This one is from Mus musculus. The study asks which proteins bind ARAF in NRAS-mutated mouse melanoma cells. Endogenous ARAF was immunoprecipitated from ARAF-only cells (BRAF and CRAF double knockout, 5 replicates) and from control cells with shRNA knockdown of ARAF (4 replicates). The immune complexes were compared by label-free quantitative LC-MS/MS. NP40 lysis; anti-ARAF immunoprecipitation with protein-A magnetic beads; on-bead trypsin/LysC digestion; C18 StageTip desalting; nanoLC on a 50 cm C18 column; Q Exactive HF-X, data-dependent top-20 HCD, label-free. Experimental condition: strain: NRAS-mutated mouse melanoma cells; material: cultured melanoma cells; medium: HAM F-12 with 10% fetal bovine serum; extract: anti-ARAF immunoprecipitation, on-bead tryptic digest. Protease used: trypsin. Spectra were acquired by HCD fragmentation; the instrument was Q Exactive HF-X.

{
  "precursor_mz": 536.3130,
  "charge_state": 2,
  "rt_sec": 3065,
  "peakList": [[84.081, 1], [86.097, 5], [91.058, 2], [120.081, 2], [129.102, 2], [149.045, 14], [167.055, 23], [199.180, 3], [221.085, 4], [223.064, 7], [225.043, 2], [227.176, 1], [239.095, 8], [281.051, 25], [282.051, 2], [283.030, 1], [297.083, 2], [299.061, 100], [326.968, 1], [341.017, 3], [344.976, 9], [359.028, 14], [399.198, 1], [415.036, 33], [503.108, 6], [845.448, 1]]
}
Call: ILFSIVHDK
ID confidence: 0.90
Modified residues: none; Error: -0.9 ppm; Bonds covered: 2 of 8; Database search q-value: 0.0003
Matched peaks: 84.081 -> Imm-K-17 | 86.097 -> Imm-L/I | 120.081 -> Imm-F | 129.102 -> y1-18 | 199.180 -> a2 | 227.176 -> b2 | 399.198 -> y3 | 845.448 -> y7